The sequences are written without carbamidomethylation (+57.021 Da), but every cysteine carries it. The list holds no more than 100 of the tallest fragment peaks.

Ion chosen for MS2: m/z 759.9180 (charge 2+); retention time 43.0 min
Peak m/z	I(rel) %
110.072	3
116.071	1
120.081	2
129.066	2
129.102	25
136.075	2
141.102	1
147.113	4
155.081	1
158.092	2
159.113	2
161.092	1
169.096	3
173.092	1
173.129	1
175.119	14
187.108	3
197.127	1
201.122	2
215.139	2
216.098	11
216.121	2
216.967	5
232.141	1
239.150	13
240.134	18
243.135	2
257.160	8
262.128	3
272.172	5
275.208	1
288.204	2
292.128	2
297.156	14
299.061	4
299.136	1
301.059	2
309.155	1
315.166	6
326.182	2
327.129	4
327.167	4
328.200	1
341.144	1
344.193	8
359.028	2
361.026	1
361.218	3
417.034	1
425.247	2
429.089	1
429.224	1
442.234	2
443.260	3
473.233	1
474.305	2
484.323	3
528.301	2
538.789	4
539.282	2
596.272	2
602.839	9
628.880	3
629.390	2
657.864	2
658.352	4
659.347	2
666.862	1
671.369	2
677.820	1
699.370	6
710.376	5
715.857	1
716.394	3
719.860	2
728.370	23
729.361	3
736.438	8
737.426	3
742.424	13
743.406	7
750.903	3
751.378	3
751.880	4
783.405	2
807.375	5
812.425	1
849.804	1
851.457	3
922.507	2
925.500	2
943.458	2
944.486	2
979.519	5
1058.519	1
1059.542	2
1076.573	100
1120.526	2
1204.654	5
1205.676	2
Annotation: 129.07 is int. GA, 136.08 is imm. Y, 155.08 is int. PG, 158.09 is y1-NH3, 159.11 is a2, 169.10 is b2-H2O, 173.13 is int. LS-CO, 175.12 is y1, 187.11 is b2, 201.12 is int. LS, 216.10 is int. SQ, 257.16 is y2-NH3, 297.16 is b3-H2O, 315.17 is b3, 326.18 is b7-NH3++, 341.14 is int. PGAD, 344.19 is y3-NH3, 361.22 is y3, 425.25 is b4-H2O, 443.26 is b4, 474.31 is y4, 538.79 is y10++, 602.84 is y11++, 657.86 is y12-H2O++, 658.35 is y12-NH3++, 666.86 is y12++, 710.38 is y13++, 736.44 is y6, 750.90 is precursor-H2O++, 783.41 is b8, 851.46 is y7, 922.51 is y8, 979.52 is y9, 1059.54 is y10-NH3, 1076.57 is y10, 1204.65 is y11
Proposed peptide: VSQKPGADYVLSVR, confident, 99%
Mods: none
Chemical formula: C67H111N19O21
Precursor error: +0.8 ppm
Share of listed intensity explained: 52%
Organism: Mus musculus
Neutral mass: 1517.821 Da
Order not shown by the fragments: Y9-V10, S12-V13

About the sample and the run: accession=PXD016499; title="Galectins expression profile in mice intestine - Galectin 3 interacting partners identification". Species: Mus musculus. Experimental condition: strain: C57BL/6; material: jejunum enterocytes. Peptides were generated by digestion with trypsin. Tandem mass spectra were obtained by HCD.